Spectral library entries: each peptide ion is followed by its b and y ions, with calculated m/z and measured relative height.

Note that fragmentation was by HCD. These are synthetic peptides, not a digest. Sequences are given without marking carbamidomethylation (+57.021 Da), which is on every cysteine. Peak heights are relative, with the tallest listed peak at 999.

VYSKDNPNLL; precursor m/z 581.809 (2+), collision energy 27
132.102/80 [y1],
245.186/190 [y2],
263.139/450 [b2],
350.171/40 [b3],
402.698/80 [b7^2],
456.282/120 [y4],
459.719/440 [b8^2],
516.261/250 [b9^2],
593.293/30 [b5],
707.336/240 [b6],
813.446/70 [y7],
900.479/999 [y8],
918.432/719 [b8],
1031.516/80 [b9],
1063.542/220 [y9]

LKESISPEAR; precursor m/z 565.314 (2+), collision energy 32
175.119/40 [y1],
242.186/270 [b2],
246.156/150 [y2],
371.229/150 [b3],
458.261/50 [b4],
472.251/140 [y4],
508.772/380 [y9^2],
559.283/330 [y5],
571.345/40 [b5],
658.377/20 [b6],
672.367/140 [y6],
759.400/470 [y7],
884.472/10 [b8],
888.442/999 [y8],
1016.537/20 [y9]

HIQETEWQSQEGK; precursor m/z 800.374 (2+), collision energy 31
147.113/80 [y1],
204.134/310 [y2],
251.150/999 [b2],
333.177/170 [y3],
379.209/110 [b3],
461.235/90 [y4],
508.251/140 [b4],
548.267/440 [y5],
609.299/60 [b5],
676.326/150 [y6],
738.342/280 [b6],
862.405/190 [y7],
924.421/130 [b7],
991.448/70 [y8],
1052.480/140 [b8],
1092.496/210 [y9],
1139.512/60 [b9],
1221.538/160 [y10],
1267.570/40 [b10],
1349.597/460 [y11],
1396.613/80 [b11],
1462.681/120 [y12]

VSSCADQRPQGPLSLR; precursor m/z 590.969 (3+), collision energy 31
175.119/60 [y1],
187.108/160 [b2],
512.307/90 [y9^2],
576.336/749 [y10^2],
633.849/360 [y11^2],
642.393/20 [y6],
669.368/699 [y12^2],
749.383/390 [y13^2],
792.899/929 [y14^2],
836.415/999 [y15^2],
867.505/120 [y8]

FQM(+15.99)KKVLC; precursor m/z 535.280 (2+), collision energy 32
179.048/999 [y1],
276.134/480 [b2],
292.133/390 [y2],
397.717/90 [y6^2],
446.260/80 [b7^2],
461.746/130 [y7^2],
519.296/110 [y4],
551.265/120 [b4],
647.391/180 [y5],
679.360/100 [b5],
778.428/120 [b6],
794.426/310 [y6],
891.512/110 [b7]

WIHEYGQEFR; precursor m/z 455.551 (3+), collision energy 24
175.119/190 [y1],
283.640/20 [b4^2],
290.148/50 [y4^2],
318.659/20 [y5^2],
322.187/669 [y2],
365.171/30 [b5^2],
393.682/90 [b6^2],
400.190/30 [y6^2],
437.230/150 [b3],
451.230/999 [y3],
457.711/40 [b7^2],
533.241/300 [y8^2],
566.272/120 [b4],
579.289/260 [y4],
589.783/490 [y9^2],
636.310/519 [y5],
729.336/60 [b5],
786.357/200 [b6],
799.373/140 [y6],
914.416/50 [b7],
928.416/160 [y7]

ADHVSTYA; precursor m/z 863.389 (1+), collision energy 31
253.118/20 [y2],
324.130/999 [b3],
423.199/430 [b4],
510.231/150 [b5],
611.278/90 [b6],
677.325/50 [y6],
774.342/60 [b7]